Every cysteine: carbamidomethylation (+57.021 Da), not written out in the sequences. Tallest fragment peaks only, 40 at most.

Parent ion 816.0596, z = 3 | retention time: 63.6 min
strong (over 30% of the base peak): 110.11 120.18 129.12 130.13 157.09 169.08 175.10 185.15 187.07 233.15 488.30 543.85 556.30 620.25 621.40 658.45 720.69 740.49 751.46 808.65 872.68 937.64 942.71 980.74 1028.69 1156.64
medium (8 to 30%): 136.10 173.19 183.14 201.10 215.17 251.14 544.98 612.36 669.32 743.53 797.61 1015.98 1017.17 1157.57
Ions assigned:
488.30: y(4)
669.32: y(18)+++
872.68: b(16)++
1028.69: b(19)++ +VDP
129.12: y(1)-H2O
110.11: immonium H
120.18: immonium F
Peptide candidates:
#1 MLPVSGGFHTCLM[Oxidation]EPAVDPLMK (45%)
#2 M[Oxidation]LPVSGGFHTCLMEPAVDPLMK (10%)
#3 anything else (45%)
Observed mass: 2445.157 Da

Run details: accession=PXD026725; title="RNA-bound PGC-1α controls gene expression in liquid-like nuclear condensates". Taxonomy: Mus musculus. The study asks how the C-terminal domain of the transcriptional coactivator PGC-1α binds RNA and assembles protein complexes in muscle cells. Recombinant His-tagged PGC-1α CTD was used to pull down interacting proteins from C2C12 myotube nuclear extracts, with or without RNase treatment, against no-bait controls; TMT proteomics was also performed. Proteolytic enzyme: trypsin. Expect fragment mass errors of up to 0.5 m/z.